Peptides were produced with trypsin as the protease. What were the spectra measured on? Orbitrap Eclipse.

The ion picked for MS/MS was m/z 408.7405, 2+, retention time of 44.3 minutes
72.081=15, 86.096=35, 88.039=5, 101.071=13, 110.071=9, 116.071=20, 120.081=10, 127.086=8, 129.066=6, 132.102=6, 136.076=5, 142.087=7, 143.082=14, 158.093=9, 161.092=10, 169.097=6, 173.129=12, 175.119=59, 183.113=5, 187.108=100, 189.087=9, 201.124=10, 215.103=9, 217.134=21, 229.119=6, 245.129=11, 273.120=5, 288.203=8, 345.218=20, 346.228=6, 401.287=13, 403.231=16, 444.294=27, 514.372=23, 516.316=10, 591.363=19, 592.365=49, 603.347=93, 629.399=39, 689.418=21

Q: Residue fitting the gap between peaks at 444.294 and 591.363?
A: Measured gap 147.069 versus residue mass 147.068: a match to phenylalanine (F).

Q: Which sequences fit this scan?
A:
#1 GAPFVGIR (99%)

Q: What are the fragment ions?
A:
72.08	immonium V
86.10	immonium L/I
101.07	a2
120.08	immonium F
129.07	b2
158.09	y1-NH3
175.12	y1
288.20	y2
444.29	y4
591.36	y5

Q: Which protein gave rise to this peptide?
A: Transmembrane protein (TGME49_216060, A0A125YJI6), residues 563 to 570.

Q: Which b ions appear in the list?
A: b2.

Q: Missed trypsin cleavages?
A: No site was missed.

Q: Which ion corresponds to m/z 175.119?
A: At m/z 175.119: y1, corresponding to the last residue (R), charge 1+.